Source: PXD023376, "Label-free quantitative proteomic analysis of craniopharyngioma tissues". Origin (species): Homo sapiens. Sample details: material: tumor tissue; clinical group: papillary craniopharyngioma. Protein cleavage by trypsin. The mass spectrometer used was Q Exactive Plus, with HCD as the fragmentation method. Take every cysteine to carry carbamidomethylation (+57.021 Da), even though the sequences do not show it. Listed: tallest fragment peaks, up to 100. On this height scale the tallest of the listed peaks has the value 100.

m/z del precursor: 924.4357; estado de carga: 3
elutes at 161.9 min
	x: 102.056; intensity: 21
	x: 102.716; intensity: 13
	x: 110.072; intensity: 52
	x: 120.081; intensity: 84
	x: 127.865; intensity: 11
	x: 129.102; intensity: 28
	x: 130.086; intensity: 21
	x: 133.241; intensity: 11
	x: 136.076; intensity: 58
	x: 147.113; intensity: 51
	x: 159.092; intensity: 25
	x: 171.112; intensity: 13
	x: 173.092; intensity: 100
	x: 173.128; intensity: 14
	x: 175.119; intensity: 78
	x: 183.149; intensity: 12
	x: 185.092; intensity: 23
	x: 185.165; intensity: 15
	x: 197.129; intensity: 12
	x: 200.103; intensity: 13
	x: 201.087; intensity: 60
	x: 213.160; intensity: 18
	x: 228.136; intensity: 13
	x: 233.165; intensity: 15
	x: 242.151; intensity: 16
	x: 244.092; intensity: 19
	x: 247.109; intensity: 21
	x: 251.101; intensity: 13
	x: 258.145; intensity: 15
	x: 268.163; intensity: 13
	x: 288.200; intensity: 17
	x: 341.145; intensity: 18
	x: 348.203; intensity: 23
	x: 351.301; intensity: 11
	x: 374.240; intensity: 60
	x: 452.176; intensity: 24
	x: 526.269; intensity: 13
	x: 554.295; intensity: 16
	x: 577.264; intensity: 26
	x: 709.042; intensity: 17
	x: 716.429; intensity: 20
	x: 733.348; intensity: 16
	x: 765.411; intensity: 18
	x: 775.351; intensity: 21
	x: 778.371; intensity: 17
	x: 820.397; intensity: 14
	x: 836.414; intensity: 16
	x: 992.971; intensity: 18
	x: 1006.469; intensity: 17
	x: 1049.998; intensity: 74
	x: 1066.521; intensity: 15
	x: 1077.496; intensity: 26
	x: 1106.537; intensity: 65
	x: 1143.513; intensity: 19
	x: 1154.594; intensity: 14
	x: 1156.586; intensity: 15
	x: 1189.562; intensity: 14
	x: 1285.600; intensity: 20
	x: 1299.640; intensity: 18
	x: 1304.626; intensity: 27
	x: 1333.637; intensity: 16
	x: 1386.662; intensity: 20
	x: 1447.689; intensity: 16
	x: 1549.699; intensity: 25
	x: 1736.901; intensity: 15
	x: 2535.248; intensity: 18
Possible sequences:
1. AEDGSVIDYELIDQDARDLYDAGVK via the M+1 peak [high]
PTMs: none; Calculated monoisotopic mass: 2769.2981 Da; Matched intensity: 40%; Cleavages seen: 8 of 24; From protein: Annexin A2 (ANXA2, P07355); Protein's organism: Homo sapiens; Residues the ladder does not order: A1-E2, D3-V6, D8-I12, D13-D15, A16-D18, L19-D21, A22-V24
Labelled peaks:
mz,ion
147.113,y1
374.240,y4
765.411,y7
554.295,y10++
733.348,y13++
1049.998,y18++
1106.537,y19++
1285.600,y23++
201.087,b2
129.102,y1-H2O
130.086,y1-NH3
1333.637,y12-NH3
1447.689,y13-H2O
173.092,a2
244.092,int. DAG
102.056,imm. E
136.076,imm. Y